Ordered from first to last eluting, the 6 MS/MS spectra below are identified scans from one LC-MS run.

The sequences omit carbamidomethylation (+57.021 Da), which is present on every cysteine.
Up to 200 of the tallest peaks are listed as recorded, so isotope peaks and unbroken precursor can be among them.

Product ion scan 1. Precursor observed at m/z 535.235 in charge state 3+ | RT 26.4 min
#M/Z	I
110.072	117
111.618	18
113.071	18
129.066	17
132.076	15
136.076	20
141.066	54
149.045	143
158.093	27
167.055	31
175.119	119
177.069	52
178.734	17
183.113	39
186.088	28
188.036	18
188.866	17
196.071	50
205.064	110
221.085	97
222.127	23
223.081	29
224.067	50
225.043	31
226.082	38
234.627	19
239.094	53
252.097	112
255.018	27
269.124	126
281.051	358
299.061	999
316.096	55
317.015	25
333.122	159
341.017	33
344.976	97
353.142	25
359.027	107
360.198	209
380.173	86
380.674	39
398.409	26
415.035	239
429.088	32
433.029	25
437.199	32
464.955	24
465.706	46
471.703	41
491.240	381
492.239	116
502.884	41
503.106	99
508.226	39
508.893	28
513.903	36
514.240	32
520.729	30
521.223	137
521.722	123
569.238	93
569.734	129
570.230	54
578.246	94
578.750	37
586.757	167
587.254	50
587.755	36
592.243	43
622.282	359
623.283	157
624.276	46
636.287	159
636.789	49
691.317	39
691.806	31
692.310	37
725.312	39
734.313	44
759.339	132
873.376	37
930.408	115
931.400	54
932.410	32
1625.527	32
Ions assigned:
175.119: y1 +R
360.198: y3 +GQ
491.240: y4 +M
622.282: y5 +M
759.339: y6 +H
380.173: y6^2+
873.376: y7 +N
437.199: y7^2+
930.408: y8 +G
465.706: y8^2+
586.757: y10^2+ +NQ
636.287: y11^2+ +V
205.064: b2 +M(+15.99)G
333.122: b3 +Q
158.093: y1-17
521.223: y9-17^2+
578.246: y10-17^2+
691.806: y12-17^2+
141.066: b2-64
269.124: b3-64
316.096: b3-17
177.069: a2
513.903: precursor-64^3+
110.072: immonium H
380.674: y6^2+ M+1
492.239: y4 M+1
514.240: precursor-64^3+ M+1
521.722: y9-17^2+ M+1
578.750: y10-17^2+ M+1
587.254: y10^2+ M+1
587.755: y10^2+ M+2
623.283: y5 M+1
636.789: y11^2+ M+1
692.310: y12-17^2+ M+1
Peptide call: M(+15.99)GQVNQGNHMMGQR (very high)
Monoisotopic mass: 1602.6813 Da

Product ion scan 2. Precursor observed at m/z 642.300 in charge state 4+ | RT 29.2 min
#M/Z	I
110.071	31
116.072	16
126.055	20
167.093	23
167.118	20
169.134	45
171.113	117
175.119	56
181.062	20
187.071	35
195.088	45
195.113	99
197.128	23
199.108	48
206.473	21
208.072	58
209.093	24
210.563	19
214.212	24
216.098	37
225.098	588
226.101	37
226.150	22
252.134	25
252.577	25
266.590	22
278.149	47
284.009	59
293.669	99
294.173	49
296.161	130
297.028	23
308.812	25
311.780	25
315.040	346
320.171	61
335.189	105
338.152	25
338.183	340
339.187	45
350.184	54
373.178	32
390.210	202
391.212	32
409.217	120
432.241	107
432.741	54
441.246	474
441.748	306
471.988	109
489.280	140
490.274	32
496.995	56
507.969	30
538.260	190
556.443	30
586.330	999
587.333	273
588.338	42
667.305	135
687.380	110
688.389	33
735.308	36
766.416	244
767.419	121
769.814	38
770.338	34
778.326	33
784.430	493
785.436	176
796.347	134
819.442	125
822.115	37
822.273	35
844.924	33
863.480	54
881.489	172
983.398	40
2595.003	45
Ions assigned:
175.119: y1 +R
390.210: y3 +SQ
489.280: y4 +V
586.330: y5 +P
293.669: y5^2+
687.380: y6 +T
784.430: y7 +P
881.489: y8 +P
441.246: y8^2+
225.098: b2 +SH
338.183: b3 +L
409.217: b4 +A
538.260: b5 +E
667.305: b6 +E
796.347: b7 +E
735.308: b13^2+
373.178: y3-17
335.189: y6-18^2+
766.416: y7-18
863.480: y8-18
432.241: y8-18^2+
320.171: b3-18
778.326: b7-18
769.814: b14-18^2+
167.118: int PP-28
169.134: int PV-28
171.113: int PT-28
187.071: int EG
195.113: int PP
197.128: int PV
199.108: int PT
216.098: int SQ
278.149: int PPT-18
296.161: int PPT
110.071: immonium H
226.101: b2 M+1
294.173: y5^2+ M+1
339.187: b3 M+1
391.212: y3 M+1
432.741: y8-18^2+ M+1
441.748: y8^2+ M+1
587.333: y5 M+1
588.338: y5 M+2
688.389: y6 M+1
767.419: y7-18 M+1
785.436: y7 M+1
Peptide call: SHLAEEEGEDKEDSQPPTPVSQR as its M+1 isotope (high)
Monoisotopic mass: 2564.1627 Da

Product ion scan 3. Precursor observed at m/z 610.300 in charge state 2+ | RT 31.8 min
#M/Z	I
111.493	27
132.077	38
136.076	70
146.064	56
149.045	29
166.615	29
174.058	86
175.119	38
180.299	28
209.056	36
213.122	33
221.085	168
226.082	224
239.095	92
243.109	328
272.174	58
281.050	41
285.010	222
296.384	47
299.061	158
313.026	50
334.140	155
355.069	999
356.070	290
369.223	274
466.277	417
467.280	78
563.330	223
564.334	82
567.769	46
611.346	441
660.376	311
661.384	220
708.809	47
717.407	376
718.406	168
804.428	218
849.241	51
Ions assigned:
175.119: y1 +R
272.174: y2 +P
369.223: y3 +P
466.277: y4 +P
563.330: y5 +P
660.376: y6 +P
717.407: y7 +G
804.428: y8 +S
174.058: b1 +(+42.01)-M
146.064: a1
243.109: int NQ
467.280: y4 M+1
564.334: y5 M+1
661.384: y6 M+1
718.406: y7 M+1
Peptide call: (+42.01)-MNQSGPPPPPR (very high)
Monoisotopic mass: 1218.5815 Da

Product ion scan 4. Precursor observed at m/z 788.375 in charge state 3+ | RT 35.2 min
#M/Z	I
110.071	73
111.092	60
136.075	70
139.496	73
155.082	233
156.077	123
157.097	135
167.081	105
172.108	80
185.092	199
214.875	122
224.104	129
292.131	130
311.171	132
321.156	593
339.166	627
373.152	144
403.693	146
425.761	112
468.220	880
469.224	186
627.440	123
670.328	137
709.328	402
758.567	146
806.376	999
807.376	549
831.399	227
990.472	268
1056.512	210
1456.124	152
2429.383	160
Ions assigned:
156.077: y1 +H
468.220: y5
709.328: y8 +GPS
806.376: y9 +P
403.693: y9^2+
990.472: y11 +PS
155.082: b2 +PG
339.166: b4 +PS
831.399: b10
1056.512: b13 +PGA
321.156: b4-18
311.171: a4
157.097: int PS-28
167.081: int PS-18
185.092: int PS
373.152: int PGAM(+15.99)
110.071: immonium H
469.224: y5 M+1
807.376: y9 M+1
Peptide call: PGPSPGPGPSPGAM(+15.99)LGPSPGPSPGSAH (high)
Monoisotopic mass: 2362.1012 Da

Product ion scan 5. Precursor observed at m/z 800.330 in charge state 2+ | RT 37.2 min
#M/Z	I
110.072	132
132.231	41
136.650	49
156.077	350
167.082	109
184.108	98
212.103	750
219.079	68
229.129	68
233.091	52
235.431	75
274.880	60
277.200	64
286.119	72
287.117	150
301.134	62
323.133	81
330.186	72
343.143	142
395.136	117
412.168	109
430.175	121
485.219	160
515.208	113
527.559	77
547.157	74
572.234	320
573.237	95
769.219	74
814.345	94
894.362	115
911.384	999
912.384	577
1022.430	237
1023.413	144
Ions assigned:
156.077: y1 +H
287.117: y2 +M
515.208: y4 +PM
572.234: y5 +G
911.384: y8 +PNQ
212.103: b2 +PN
343.143: b3 +M
430.175: b4 +S
894.362: y8-17
412.168: b4-18
184.108: a2
219.079: int MS
110.072: immonium H
573.237: y5 M+1
912.384: y8 M+1
Peptide call: PNMSMQPNQGPMMH (very high)
Monoisotopic mass: 1598.6462 Da

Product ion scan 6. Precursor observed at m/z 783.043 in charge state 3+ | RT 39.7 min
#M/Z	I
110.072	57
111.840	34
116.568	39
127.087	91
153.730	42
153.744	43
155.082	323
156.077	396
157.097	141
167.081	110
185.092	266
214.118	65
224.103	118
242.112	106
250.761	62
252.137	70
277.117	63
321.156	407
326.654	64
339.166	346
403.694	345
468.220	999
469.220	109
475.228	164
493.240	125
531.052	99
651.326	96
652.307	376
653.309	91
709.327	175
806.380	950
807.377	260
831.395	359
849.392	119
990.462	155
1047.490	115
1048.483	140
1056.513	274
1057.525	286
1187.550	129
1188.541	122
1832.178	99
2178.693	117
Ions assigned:
156.077: y1 +H
468.220: y5
652.307: y7 +PS
326.654: y7^2+
709.327: y8 +G
806.380: y9 +P
403.694: y9^2+
990.462: y11 +PS
1047.490: y12 +G
155.082: b2 +PG
252.137: b3 +P
339.166: b4 +S
493.240: b6 +PG
831.395: b10
1056.513: b13 +PGA
1187.550: b14 +M
321.156: b4-18
475.228: b6-18
127.087: a2
157.097: int PS-28
167.081: int PS-18
185.092: int PS
224.103: int GPS-18
242.112: int GPS
110.072: immonium H
469.220: y5 M+1
653.309: y7 M+1
807.377: y9 M+1
1057.525: b13 M+1
Peptide call: PGPSPGPGPSPGAMLGPSPGPSPGSAH (very high)
Monoisotopic mass: 2346.1063 Da

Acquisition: Sample source (organism): Homo sapiens. Precursor fragmentation: HCD.